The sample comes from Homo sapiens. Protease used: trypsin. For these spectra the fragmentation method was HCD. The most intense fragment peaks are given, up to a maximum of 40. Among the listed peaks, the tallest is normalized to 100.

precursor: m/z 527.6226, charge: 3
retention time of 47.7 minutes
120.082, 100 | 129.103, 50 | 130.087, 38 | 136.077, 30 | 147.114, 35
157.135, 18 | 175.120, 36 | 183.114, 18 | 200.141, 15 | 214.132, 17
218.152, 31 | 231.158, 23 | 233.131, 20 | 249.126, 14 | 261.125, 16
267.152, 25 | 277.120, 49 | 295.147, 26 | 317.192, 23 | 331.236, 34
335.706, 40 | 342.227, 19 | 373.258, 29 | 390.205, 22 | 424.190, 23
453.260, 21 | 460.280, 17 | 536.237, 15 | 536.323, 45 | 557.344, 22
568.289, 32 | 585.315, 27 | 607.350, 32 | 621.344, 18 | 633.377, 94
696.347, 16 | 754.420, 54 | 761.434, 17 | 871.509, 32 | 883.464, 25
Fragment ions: {"120.082": "imm F", "754.420": "y6", "129.103": "y1-H2O", "130.087": "y1-NH3", "147.114": "y1", "331.236": "y3", "568.289": "b5-NH3", "607.350": "y5", "218.152": "y2", "585.315": "b5", "883.464": "y7", "424.190": "int(EFF)", "390.205": "int(LEF)", "453.260": "b4-H2O", "342.227": "b3", "214.132": "b2", "460.280": "y4", "200.141": "y2-H2O"}
Leading candidate: RGKENLEFFELAK (99%)
Mods: none
Chemical formula: C72H113N19O21
Monoisotopic mass: 1579.8358 Da
Mass error: +6.4 ppm
Share of listed intensity explained: 49%
Bonds covered: 10 of 12
Source protein: Neuronal PAS domain-containing protein 1 (NPAS1, Q99742)
Observed mass: 1579.846 Da
Stretches of unproven order: R1-G2, E4-N5